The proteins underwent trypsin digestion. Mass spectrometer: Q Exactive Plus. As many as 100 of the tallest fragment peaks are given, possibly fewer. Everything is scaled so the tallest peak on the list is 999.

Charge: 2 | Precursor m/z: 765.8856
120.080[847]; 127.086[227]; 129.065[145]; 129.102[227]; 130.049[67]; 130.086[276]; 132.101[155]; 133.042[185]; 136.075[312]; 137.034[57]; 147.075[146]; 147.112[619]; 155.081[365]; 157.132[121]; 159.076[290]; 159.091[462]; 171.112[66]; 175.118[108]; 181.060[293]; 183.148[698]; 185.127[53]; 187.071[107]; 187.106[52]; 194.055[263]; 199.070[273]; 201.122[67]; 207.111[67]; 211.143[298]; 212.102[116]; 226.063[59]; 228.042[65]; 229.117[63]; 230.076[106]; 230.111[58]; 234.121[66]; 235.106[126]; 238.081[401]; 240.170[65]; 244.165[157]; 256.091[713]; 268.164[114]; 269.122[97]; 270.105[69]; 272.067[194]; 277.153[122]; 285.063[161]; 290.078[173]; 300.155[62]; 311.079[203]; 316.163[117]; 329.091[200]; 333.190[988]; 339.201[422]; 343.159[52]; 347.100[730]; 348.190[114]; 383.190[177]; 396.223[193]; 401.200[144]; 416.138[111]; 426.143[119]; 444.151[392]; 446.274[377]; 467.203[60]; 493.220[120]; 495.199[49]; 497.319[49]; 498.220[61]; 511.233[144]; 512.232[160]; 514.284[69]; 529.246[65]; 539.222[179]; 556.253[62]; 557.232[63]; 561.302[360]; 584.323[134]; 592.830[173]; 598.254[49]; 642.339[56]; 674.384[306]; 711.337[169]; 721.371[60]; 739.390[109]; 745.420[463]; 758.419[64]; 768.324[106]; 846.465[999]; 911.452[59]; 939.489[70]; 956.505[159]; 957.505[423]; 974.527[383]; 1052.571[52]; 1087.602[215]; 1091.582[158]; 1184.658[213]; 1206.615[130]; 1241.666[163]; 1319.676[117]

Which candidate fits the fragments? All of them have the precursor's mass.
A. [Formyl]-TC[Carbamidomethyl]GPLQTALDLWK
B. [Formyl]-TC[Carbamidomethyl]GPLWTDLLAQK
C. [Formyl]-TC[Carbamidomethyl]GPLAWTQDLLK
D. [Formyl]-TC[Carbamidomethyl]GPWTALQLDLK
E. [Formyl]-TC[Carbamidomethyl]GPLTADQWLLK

A, i.e. [Formyl]-TC[Carbamidomethyl]GPLQTALDLWK.

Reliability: 85%
Peak annotations: 127.086 is int(GP-28); 129.102 is y1-18; 130.049 is b1; 130.086 is y1-17; 133.042 is imm(C(cam)); 147.112 is y1; 155.081 is int(GP); 157.132 is int(AL-28); 159.091 is imm(W); 183.148 is int(PL-28); 185.127 is int(AL); 201.122 is int(LD-28); 211.143 is int(PL); 212.102 is int(QT-18); 229.117 is int(LD); 230.111 is int(QT); 268.164 is int(GPL); 272.067 is b2-18; 290.078 is b2; 300.155 is int(ALD); 316.163 is y2-17; 329.091 is b3-18; 333.190 is y2; 339.201 is int(PLQ); 347.100 is b3; 396.223 is int(GPLQ); 401.200 is int(TALD); 426.143 is b4-18; 444.151 is b4; 446.274 is y3; 539.222 is b5-18; 557.232 is b5; 561.302 is y4; 584.323 is y10-17^2; 592.830 is y10^2; 674.384 is y5; 745.420 is y6; 768.324 is b7-18; 846.465 is y7; 956.505 is y8-18; 957.505 is y8-17; 974.527 is y8; 1087.602 is y9; 1184.658 is y10; 1241.666 is y11